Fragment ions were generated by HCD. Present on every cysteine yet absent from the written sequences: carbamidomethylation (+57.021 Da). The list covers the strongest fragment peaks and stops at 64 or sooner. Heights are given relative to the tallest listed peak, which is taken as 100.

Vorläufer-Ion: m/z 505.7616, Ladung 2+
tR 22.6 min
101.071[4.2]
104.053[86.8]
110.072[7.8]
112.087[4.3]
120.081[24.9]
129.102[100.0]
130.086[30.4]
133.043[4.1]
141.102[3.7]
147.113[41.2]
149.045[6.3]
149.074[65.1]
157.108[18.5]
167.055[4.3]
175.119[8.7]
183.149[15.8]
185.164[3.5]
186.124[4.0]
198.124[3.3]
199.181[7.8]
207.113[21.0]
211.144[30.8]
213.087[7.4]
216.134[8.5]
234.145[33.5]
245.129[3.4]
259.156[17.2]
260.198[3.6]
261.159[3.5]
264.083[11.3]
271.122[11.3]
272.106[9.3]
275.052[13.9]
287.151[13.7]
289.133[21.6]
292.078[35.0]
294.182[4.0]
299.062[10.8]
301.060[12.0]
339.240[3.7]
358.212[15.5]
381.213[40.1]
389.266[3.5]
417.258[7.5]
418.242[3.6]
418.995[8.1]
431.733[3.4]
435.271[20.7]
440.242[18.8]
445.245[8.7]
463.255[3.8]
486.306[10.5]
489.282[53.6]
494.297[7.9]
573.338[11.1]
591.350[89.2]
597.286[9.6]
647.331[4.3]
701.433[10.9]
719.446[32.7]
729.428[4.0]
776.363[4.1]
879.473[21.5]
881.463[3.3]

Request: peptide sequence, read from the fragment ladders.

At charge 2+, a precursor m/z of 505.7616 gives a neutral mass of 1009.509 Da.

Series: y; read from: C-terminus; start: water plus a proton (19.018):
y1 147.113: +128.095 = K
y2 234.145: +87.032 = S
y3 381.213: +147.068 = F
y4 494.297: +113.084 = L/I
y5 591.350: +97.053 = P
y6 719.446: +128.096 = K
y7 879.473: +160.027 = C(+57.02)
Whole peptide (MH+) minus the last y ion: 131.04 = M

The peptide in the match is MCKPIFSK, at 1009.509 Da by calculation. The ladders do not distinguish L from I.

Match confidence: almost certain
Assignments: Imm-M (104.05), Imm-F (120.08), y1-H2O (129.10), y1-NH3 (130.09), Imm-C(cam) (133.04), y1 (147.11), int PI-CO (183.15), int PI (211.14), y2-H2O (216.13), y2 (234.15), int IF (261.16), a2 (264.08), int CK (289.13), b2 (292.08), int KPI (339.24), int PIF (358.21), y3 (381.21), y7²⁺ (440.24), int PIFS (445.25), int KPIF (486.31), y4 (494.30), y5-H2O (573.34), y5 (591.35), y6-H2O (701.43), y6 (719.45), y7 (879.47)